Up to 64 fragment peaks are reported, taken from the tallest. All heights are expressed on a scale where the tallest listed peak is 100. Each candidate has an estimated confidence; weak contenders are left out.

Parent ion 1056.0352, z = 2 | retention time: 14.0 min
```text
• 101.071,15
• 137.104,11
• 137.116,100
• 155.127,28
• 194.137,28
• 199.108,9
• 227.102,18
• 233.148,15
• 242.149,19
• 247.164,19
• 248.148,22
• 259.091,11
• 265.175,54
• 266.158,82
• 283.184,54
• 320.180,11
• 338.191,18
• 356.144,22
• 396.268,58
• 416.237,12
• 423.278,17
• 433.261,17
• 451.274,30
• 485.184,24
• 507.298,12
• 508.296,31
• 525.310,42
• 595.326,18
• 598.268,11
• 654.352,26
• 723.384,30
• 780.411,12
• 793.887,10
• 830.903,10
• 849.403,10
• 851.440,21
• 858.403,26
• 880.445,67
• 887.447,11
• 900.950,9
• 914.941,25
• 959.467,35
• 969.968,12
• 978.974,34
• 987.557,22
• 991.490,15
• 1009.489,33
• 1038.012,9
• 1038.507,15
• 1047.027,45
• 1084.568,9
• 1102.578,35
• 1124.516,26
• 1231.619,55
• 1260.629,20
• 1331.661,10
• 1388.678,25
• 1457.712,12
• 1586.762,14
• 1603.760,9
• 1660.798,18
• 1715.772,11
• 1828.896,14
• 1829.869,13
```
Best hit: GK(+8.01)GSLGSQGAK(+8.01)DEPEEELQK(+8.01)
Confidence: almost certain
Competing matches: none found
Mods: a heavy SILAC label on K2, a heavy SILAC label on K11 and a heavy SILAC label on K20
Formula: C68[13C]18H143N19[15N]6O35
Theoretical neutral mass: 2110.0604 Da
Share of listed intensity explained: 92%
Precursor neutral mass: 2110.056 Da
Order not fixed by the main ion series: G1-K2, G3-S4, P14-E15
Labelled peaks:
155.127	y1
283.184	y2
396.268	y3
525.310	y4
654.352	y5
880.445	y7
1009.489	y8
1124.516	y9
1260.629	y10
1331.661	y11
1388.678	y12
1603.760	y14
1660.798	y15
830.903	y15^2
887.447	y16^2
959.467	y18^2
194.137	b2
338.191	b4
451.274	b5
508.296	b6
595.326	b7
723.384	b8
780.411	b9
851.440	b10
987.557	b11
1102.578	b12
1231.619	b13
1457.712	b15
1586.762	b16
793.887	b16^2
858.403	b17^2
1828.896	b18
914.941	b18^2
978.974	b19^2
137.116	y1-H2O
265.175	y2-H2O
266.158	y2-NH3
507.298	y4-H2O
991.490	y8-H2O
233.148	b3-H2O
320.180	b4-H2O
433.261	b5-H2O
1084.568	b12-H2O
849.403	b17-H2O^2
969.968	b19-H2O^2
423.278	a5
1047.027	precursor-H2O^2
199.108	int(EP-CO)
227.102	int(EP)
242.149	int(LQ)
259.091	int(EE)
356.144	int(EPE)
485.184	int(EPEE)
598.268	int(PEEEL)
101.071	immonium Q

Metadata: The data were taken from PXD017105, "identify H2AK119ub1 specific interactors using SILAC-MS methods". Source species: Homo sapiens. Conditions of this sample: strain: HEK293T; material: nuclear extract pull-down; extract: mononucleosome pull-down, in-gel digest; bait: H2AK119ub1 mononucleosome and unmodified H2A mononucleosome mixed. Protein cleavage by trypsin. Acquisition details: instrument Q Exactive, fragmentation HCD.